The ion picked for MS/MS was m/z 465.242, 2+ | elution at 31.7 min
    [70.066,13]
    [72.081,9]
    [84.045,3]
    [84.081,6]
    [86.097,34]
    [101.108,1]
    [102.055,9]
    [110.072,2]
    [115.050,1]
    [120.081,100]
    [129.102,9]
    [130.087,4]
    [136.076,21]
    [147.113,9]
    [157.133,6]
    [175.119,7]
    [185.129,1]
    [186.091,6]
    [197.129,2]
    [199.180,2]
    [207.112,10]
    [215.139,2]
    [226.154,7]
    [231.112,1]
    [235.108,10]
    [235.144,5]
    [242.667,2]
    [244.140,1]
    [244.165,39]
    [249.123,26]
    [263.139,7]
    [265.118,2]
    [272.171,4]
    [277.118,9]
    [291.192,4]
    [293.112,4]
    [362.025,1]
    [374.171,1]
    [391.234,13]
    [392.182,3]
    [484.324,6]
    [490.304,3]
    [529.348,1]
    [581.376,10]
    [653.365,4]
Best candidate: FEYVFPK 0.99
Mods: none
Calculated mass: 928.4695 Da
Bond coverage: 5 of 6
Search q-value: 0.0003
Fragment matches: y1 147.11 | y2 244.17 | y3 391.23 | y4 490.30 | y5 653.37 | b2 277.12 | y1-H2O 129.10 | y1-NH3 130.09 | y2-H2O 226.15 | a2 249.12 | internal YV-CO 235.14 | internal YV 263.14 | internal EY-CO 265.12 | internal EY 293.11 | internal EYV-H2O 374.17 | internal EYV 392.18 | P immonium 70.07 | V immonium 72.08 | E-H2O immonium 84.05 | K-NH3 immonium 84.08 | K immonium 101.11 | E immonium 102.06 | F immonium 120.08 | Y immonium 136.08

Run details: Digestion was done with trypsin. What were the spectra measured on? Q Exactive.